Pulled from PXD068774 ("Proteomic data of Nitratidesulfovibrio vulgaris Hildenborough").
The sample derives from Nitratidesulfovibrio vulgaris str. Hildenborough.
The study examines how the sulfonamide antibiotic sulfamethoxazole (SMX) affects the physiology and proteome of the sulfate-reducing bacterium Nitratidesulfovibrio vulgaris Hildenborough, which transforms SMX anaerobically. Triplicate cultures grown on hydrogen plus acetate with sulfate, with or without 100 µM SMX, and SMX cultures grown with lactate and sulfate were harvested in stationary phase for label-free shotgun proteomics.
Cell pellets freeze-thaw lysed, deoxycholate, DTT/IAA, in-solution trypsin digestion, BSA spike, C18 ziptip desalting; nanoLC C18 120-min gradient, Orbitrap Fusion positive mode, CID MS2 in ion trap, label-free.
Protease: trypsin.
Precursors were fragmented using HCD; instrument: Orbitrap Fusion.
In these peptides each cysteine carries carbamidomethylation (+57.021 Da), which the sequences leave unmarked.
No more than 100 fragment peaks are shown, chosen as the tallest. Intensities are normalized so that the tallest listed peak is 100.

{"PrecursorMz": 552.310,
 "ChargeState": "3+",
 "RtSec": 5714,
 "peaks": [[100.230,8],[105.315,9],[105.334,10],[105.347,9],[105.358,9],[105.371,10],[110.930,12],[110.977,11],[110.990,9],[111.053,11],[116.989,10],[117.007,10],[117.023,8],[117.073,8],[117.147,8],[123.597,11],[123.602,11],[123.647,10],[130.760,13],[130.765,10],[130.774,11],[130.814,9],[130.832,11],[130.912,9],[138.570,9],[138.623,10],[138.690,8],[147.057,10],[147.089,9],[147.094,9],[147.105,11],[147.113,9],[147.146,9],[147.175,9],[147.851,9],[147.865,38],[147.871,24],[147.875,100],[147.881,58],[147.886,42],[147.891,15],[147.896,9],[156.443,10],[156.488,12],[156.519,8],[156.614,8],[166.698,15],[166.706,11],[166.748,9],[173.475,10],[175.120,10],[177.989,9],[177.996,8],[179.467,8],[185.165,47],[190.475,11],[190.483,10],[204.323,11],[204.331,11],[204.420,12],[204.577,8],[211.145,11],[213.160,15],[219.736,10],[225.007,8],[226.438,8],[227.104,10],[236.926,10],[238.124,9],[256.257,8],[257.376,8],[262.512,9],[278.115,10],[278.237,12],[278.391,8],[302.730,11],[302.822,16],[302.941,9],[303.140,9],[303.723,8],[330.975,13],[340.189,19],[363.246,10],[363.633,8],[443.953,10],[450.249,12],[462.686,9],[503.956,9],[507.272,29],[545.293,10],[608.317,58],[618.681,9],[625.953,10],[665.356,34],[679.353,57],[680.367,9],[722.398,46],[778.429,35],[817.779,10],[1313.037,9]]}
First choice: VLPEPLEVVATGGFAR (0.90)
Explained intensity: 18%; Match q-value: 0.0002; Species: Nitratidesulfovibrio vulgaris; Order taken from the database: V1-L2, P3-E7, G13-A15
Fragment annotation: y1 at 175.120; y4 at 450.249; y5 at 507.272; y6 at 608.317; y7 at 679.353; b2 at 213.160; b7 at 778.429; a2 at 185.165